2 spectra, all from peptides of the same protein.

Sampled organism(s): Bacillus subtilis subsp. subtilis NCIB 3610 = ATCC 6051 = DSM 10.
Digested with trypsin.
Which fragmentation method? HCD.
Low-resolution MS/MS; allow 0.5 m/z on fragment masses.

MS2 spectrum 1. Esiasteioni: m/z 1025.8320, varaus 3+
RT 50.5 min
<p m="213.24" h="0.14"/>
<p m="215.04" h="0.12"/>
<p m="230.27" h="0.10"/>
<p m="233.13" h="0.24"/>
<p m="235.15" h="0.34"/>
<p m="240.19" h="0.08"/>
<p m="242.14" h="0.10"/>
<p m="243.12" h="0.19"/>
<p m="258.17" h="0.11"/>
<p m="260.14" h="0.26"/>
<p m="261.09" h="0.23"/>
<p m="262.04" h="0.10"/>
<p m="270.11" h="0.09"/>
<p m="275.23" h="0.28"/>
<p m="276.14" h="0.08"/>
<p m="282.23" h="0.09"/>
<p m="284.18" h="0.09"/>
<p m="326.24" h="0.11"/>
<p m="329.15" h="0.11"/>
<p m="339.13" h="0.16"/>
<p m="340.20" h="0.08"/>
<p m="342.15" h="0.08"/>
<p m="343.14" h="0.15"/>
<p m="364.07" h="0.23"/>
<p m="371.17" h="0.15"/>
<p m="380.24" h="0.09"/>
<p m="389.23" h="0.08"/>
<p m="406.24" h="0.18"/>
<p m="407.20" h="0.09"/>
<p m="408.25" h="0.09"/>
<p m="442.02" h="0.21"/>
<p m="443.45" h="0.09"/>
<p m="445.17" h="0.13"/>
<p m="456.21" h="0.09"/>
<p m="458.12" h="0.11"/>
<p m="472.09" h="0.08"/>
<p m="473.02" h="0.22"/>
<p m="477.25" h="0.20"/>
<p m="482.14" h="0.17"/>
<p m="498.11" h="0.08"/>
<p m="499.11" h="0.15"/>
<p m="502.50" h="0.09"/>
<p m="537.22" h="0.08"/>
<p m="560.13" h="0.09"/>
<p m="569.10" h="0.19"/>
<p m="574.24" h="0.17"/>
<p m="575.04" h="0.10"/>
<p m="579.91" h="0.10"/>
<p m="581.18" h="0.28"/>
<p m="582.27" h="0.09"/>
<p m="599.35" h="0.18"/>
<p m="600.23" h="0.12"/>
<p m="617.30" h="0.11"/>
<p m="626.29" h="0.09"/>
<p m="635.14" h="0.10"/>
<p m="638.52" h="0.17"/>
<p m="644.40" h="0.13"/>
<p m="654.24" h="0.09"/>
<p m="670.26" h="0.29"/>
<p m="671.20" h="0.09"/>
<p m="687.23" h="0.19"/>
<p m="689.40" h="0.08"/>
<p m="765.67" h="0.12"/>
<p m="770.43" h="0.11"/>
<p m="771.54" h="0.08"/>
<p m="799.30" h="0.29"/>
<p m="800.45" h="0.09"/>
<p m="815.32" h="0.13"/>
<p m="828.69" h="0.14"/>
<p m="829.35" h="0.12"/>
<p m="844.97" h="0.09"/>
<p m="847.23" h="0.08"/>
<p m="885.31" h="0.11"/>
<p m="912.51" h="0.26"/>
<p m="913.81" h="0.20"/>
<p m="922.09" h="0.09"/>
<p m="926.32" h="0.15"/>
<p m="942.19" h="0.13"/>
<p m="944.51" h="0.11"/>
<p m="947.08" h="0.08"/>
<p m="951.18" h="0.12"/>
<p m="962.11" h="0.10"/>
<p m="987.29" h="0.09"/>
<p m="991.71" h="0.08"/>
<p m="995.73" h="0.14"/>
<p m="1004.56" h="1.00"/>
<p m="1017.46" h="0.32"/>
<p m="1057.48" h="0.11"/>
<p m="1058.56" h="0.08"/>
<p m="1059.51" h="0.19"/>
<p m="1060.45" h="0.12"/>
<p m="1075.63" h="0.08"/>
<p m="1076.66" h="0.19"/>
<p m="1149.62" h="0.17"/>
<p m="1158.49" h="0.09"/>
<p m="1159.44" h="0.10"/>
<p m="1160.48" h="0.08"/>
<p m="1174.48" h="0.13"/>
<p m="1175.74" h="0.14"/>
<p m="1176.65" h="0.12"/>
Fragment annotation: 275.23 is y2, 406.24 is y3, 670.26 is y5, 799.30 is y6, 912.51 is y7, 1059.51 is y8, 1174.48 is y9, 922.09 is y15^2, 599.35 is b5, 1075.63 is b9, 617.30 is b11^2, 258.17 is y2-17, 243.12 is b2-18, 371.17 is b3-18, 944.51 is b8-18, 233.13 is a2, 1057.48 is y18^2 or b9-18, 671.20 is y5 isotope, 800.45 is y6 isotope, 1060.45 is y8 isotope
Likeliest peptide: EMKPLPHEITGPDNDLNDFIETYMKK, 99%

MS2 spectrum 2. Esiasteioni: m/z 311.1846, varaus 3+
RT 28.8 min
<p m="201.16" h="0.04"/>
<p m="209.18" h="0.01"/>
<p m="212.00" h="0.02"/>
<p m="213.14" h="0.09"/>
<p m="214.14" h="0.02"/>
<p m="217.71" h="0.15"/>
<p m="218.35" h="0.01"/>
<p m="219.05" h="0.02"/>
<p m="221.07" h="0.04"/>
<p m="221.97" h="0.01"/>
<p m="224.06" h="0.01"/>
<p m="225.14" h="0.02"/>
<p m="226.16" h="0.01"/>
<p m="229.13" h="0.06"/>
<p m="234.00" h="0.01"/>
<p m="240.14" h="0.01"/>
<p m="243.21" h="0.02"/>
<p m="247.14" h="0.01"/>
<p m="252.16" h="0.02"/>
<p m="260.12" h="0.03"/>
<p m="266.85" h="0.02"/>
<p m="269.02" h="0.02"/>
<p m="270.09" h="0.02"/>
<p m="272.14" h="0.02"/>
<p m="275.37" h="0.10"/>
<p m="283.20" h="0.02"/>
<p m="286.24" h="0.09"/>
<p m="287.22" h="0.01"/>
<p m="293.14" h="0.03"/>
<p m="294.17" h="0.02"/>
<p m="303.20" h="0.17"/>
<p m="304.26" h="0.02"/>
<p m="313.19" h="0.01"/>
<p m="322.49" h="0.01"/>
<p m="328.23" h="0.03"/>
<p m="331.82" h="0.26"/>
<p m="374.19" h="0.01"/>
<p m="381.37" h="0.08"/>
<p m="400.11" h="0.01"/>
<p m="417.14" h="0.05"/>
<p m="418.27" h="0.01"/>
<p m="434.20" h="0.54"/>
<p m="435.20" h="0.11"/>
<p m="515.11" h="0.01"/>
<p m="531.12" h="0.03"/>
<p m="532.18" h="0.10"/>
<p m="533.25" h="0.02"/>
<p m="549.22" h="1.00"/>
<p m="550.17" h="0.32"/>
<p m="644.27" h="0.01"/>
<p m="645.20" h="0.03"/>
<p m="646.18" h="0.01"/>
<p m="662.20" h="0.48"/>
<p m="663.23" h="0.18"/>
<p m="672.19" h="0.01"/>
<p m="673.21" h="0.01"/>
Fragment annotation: 303.20 is y2, 434.20 is y3, 217.71 is y3^2, 549.22 is y4, 275.37 is y4^2, 662.20 is y5, 331.82 is y5^2, 381.37 is y6^2, 270.09 is b3, 417.14 is y3-17, 532.18 is y4-17, 418.27 is y3-17 isotope, 435.20 is y3 isotope, 533.25 is y4-17 isotope, 550.17 is y4 isotope, 663.23 is y5 isotope
Likeliest peptide: GIVLDMKR, 99%

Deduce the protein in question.
Uncharacterized protein YukJ (yukJ, C0SPB1).

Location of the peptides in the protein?
GIVLDMKR (11-18), EMKPLPHEITGPDNDLNDFIETYMKK (101-126).

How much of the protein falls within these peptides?
15% of the protein: 34 of 225 residues.